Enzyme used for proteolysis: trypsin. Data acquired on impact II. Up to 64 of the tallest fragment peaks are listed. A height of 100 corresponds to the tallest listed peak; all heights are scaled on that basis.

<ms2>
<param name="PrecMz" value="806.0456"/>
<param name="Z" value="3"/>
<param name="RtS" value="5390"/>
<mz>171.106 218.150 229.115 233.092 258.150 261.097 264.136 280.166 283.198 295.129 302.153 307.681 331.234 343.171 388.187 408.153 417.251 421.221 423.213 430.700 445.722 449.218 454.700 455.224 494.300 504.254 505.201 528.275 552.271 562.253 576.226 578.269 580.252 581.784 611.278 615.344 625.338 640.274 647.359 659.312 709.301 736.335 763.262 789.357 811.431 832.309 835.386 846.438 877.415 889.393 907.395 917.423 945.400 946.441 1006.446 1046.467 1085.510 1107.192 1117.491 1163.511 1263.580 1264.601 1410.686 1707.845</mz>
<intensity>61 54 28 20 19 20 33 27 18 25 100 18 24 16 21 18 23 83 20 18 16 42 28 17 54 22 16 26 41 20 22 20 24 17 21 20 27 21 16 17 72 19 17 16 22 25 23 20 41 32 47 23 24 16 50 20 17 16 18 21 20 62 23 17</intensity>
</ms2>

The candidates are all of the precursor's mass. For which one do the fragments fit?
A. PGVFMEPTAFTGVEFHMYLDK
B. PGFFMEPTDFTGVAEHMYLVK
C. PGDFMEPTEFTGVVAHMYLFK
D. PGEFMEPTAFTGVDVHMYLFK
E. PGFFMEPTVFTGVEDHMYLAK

PGFFMEPTVFTGVEDHMYLAK, labeled E.

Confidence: almost certain, 99%
Fragment matches:
ion	m/z
y2	218.150
b3	302.153
y3	331.234
a4	421.221
y7-NH3^2	430.700
b4	449.218
y4	494.300
b5-H2O	562.253
b5	580.252
y10^2	581.784
y5	625.338
b6	709.301
y7	877.415
b8-H2O	889.393
b8	907.395
y8	1006.446
y11	1263.580
b13	1410.686
y15	1707.845